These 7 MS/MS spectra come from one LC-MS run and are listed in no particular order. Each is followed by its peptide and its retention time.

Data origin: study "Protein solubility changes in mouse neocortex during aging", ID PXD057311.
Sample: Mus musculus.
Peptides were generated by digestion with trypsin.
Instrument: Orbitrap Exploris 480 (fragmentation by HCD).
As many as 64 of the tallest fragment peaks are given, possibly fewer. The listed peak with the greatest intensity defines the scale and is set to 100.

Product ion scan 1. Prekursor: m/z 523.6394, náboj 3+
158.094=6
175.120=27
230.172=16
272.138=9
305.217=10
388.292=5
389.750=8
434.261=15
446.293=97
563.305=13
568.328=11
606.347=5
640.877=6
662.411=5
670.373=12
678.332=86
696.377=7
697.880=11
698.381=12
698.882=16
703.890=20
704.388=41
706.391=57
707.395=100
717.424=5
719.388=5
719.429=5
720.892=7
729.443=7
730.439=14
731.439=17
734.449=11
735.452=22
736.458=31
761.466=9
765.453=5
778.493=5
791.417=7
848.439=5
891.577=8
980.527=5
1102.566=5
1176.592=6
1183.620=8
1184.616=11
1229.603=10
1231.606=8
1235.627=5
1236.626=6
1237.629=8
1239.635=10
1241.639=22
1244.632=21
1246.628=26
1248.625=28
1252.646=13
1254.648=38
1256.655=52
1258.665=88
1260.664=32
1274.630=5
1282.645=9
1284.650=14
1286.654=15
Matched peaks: y1 +R (175.120); y4 +GK[TMTpro]N (778.493); y4++ (389.750); y5 +I (891.577); y5++ (446.293); y7++ +ED (568.328); b1 +[TMTpro]-E (434.261); b2 +E (563.305); b3 +D (678.332); b4 +I (791.417); b5 +G (848.439); b6++ +K[TMTpro] (640.877); y1-NH3 (158.094); y2-NH3 (272.138); y4-NH3 (761.466); intact tag (305.217)
Candidates, best first: {"[TMTpro]-EEDIGK[TMTpro]NR": "99%"}
RT (min): 24.6

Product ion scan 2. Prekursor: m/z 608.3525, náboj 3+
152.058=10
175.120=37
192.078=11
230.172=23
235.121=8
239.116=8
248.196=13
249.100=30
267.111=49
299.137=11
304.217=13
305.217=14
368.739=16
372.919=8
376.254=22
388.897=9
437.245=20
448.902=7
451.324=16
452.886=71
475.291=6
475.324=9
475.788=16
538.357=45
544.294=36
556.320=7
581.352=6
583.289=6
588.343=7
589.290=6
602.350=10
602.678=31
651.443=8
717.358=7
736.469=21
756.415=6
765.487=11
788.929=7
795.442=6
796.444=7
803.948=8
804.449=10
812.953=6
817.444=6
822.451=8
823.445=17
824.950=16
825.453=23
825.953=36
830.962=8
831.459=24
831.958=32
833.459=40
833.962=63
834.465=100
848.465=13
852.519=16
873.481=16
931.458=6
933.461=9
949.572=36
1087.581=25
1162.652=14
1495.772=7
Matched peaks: y1 +R (175.120); y2++ +K[TMTpro] (304.217); y3 +E (736.469); y3++ (368.739); y5++ +VD (475.788); y7 +PD (1162.652); b1 +[TMTpro]-A (376.254); b5 (873.481); b5++ (437.245); b7 +VD (1087.581); b7++ (544.294); y4-NH3 (834.465); p-H2O+++ (602.350); p-NH3+++ (602.678); intact tag (305.217)
Candidates, best first: {"[TMTpro]-AERPDVDEK[TMTpro]R": "99%"}
RT (min): 18.3

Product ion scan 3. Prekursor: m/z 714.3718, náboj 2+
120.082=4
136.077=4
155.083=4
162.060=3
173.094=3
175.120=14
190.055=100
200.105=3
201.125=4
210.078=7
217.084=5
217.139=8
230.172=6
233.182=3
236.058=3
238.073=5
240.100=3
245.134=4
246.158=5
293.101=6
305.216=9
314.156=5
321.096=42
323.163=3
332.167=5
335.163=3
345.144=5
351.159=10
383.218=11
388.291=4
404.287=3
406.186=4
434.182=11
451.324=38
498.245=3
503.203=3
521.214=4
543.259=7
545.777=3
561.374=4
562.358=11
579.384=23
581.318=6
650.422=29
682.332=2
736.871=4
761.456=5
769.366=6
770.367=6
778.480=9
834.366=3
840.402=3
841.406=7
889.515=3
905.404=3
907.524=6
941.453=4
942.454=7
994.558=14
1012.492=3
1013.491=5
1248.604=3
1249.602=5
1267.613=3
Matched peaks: y1 +K[TMTpro] (451.324); y2 +Q (579.384); y3 +A (650.422); y4 +Q (778.480); y5 +E (907.524); y6 +S (994.558); b1 +[Acetyl]-M[Oxidation] (190.055); b2 +M (321.096); b3 +L (434.182); b4 +S (521.214); y2-H2O (561.374); y2-NH3 (562.358); y4-NH3 (761.456); y5-H2O (889.515); b4-H2O (503.203); a1 (162.060); a2 (293.101); a3 (406.186); internal-QA (200.105); internal-LS (201.125); internal-SE (217.084); internal-ML-CO (217.139); internal-ML (245.134); internal-MLS-H2O (314.156); internal-MLS (332.167); internal-SEQ (345.144); intact tag (305.216)
Candidates, best first: {"[Acetyl]-M[Oxidation]MLSEQAQK[TMTpro]": "95%"}
RT (min): 68.6

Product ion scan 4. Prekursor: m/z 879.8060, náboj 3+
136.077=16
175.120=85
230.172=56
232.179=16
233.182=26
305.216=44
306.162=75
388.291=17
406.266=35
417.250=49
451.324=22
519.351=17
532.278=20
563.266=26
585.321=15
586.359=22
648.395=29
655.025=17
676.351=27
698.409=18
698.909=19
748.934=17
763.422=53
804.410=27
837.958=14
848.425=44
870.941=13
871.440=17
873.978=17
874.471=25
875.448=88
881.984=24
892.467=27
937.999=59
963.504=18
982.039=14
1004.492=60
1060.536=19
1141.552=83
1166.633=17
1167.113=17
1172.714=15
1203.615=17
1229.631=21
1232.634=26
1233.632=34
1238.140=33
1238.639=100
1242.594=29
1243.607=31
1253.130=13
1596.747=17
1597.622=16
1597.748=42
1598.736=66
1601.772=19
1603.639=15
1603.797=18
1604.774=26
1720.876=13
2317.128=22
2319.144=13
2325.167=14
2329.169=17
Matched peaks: y1 +R (175.120); y2 +M (306.162); y4 +QE (563.266); y5 +I (676.351); y6 +Q (804.410); y7 +A (875.448); y8 +E (1004.492); y9 +H (1141.552); y10 +T (1242.594); y11++ +K[TMTpro] (837.958); y13++ +EA (937.999); b1 +[TMTpro]-T (406.266); b2 +L (519.351); b3 +E (648.395); b4 +D (763.422); b5 +E (892.467); b6 +A (963.504); b7++ +K[TMTpro] (698.409); b8++ +T (748.934); b10++ +HE (881.984); b15++ (1166.633); intact tag (305.216); b7++ isotope (698.909); y10 isotope (1243.607)
Candidates, best first: {"[TMTpro]-TLEDEAK[TMTpro]THEAQIQEMR": "99%"}
RT (min): 76.8

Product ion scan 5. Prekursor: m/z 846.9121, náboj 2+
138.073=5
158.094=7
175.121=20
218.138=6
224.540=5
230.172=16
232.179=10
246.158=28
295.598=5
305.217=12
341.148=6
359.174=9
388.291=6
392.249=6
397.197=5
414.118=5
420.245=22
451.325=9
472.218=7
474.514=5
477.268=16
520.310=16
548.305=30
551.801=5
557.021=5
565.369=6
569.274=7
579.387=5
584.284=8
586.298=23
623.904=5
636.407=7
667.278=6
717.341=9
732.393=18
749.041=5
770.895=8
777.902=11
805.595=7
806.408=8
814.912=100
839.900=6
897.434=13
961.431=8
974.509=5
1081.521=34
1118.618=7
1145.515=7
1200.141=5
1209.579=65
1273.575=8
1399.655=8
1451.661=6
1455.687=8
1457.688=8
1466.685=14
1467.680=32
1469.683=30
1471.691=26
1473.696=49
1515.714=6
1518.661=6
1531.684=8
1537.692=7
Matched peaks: y1 +R (175.121); y2 +A (246.158); y5 +PNE (586.298); y6 +M (717.341); y6++ (359.174); y8 +PM[Oxidation] (961.431); y10 +PS (1145.515); y12 +GA (1273.575); b1 +[TMTpro]-D (420.245); b2 +G (477.268); b3 +A (548.305); b5 +PS (732.393); y1-NH3 (158.094); y4-NH3 (472.218); y5-NH3 (569.274); y8-CH4SO (897.434); y10-CH4SO (1081.521); y12-CH4SO (1209.579); a1 (392.249); a3 (520.310); p-CH4SO++ (814.912); internal-PNE (341.148); intact tag (305.217)
Candidates, best first: {"[TMTpro]-DGAPSPM[Oxidation]MPNEAR": "95%", "[TMTpro]-DGAPSPMM[Oxidation]PNEAR": "5%"}
The fragments leave the site open.
RT (min): 45.8

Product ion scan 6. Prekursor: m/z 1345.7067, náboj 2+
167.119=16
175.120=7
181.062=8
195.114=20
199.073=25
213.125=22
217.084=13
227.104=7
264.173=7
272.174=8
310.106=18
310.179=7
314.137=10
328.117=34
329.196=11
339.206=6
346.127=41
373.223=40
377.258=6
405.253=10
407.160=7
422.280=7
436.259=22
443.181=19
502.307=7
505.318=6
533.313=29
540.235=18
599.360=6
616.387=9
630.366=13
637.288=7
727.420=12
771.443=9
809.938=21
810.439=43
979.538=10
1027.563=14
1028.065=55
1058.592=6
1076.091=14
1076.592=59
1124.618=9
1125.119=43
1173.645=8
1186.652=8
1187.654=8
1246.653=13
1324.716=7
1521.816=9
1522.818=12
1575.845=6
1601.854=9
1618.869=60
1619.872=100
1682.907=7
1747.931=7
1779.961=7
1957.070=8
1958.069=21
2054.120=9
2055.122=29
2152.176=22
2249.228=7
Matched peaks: y1 +R (175.120); y2 +P (272.174); y3 +T (373.223); y7 (771.443); y10 +TSV (1058.592); y11 +Q (1186.652); y14 +PTH (1521.816); y15 +P (1618.869); y15++ (809.938); y18 +PLQ (1957.070); y19 +P (2054.120); y19++ (1027.563); y20++ +P (1076.091); y21++ +P (1124.618); b2 +[Acetyl]-SS (217.084); b3 +E (346.127); b4 +P (443.181); b5 +P (540.235); b6 +P (637.288); y15-NH3 (1601.854); b2-H2O (199.073); b3-H2O (328.117); internal-SEP (314.137); internal-PLQ (339.206); internal-PPPL (405.253); internal-PPLQ (436.259); internal-PPPPL (502.307); internal-PPPLQ (533.313); internal-PPPPPL (599.360); internal-PPPPLQ (630.366); y11 isotope (1187.654); y14 isotope (1522.818); y15 isotope (1619.872)
Candidates, best first: {"[Acetyl]-SSEPPPPPLQPPTHQTSVGLLDTPR": "99%"}
RT (min): 90.4

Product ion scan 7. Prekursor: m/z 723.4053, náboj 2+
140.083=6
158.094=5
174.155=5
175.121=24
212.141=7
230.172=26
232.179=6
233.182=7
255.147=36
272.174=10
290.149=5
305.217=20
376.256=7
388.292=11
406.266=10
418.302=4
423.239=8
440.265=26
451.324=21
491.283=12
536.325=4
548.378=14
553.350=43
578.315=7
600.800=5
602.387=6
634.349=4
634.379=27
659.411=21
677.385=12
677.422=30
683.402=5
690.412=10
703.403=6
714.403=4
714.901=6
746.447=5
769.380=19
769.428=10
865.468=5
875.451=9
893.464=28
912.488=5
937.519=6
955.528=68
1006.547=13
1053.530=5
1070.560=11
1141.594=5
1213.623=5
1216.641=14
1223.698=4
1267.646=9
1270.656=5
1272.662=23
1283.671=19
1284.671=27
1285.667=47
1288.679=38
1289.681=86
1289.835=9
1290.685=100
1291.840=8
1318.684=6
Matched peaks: y1 +R (175.121); y2 +P (272.174); y4 +PA (440.265); y5 +L (553.350); y7 +SE (769.428); y9 +SV (955.528); y10 +D (1070.560); b1 +[TMTpro]-A (376.256); b2 +D (491.283); b3 +S (578.315); b4 +V (677.385); b6 +SE (893.464); b7 +L (1006.547); y1-NH3 (158.094); y2-NH3 (255.147); y4-NH3 (423.239); y5-NH3 (536.325); y9-H2O (937.519); y10-NH3 (1053.530); b6-H2O (875.451); a6 (865.468); p-H2O++ (714.403); intact tag (305.217); p-H2O++ isotope (714.901)
Candidates, best first: {"[TMTpro]-ADSVSELPAPR": "99%"}
RT (min): 60.5